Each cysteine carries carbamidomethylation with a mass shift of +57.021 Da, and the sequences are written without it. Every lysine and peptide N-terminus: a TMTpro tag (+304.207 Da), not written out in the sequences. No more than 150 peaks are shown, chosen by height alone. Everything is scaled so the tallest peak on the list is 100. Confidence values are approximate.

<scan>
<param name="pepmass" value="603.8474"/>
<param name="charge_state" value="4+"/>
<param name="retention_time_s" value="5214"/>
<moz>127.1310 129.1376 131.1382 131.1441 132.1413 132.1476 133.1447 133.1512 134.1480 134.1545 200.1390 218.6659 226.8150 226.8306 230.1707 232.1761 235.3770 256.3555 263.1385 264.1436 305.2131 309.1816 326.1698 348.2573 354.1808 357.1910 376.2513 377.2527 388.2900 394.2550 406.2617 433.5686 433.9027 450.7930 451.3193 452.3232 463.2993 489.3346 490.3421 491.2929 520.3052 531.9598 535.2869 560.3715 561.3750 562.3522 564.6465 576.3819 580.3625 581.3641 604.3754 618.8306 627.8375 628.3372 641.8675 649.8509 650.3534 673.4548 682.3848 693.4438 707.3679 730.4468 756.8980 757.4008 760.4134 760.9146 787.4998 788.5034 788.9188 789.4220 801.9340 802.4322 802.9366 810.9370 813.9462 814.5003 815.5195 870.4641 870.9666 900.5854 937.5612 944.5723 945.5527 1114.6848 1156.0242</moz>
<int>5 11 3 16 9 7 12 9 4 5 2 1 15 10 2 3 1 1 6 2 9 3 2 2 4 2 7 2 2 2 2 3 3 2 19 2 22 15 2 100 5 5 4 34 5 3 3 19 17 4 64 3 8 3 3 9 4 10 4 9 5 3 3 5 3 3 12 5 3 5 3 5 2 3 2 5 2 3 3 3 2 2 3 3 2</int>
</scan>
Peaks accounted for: -
Peptide matches: unassigned
Neutral mass: 2411.360 Da

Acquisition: The protein sample was treated with trypsin for digestion. Measured on Orbitrap Fusion Lumos.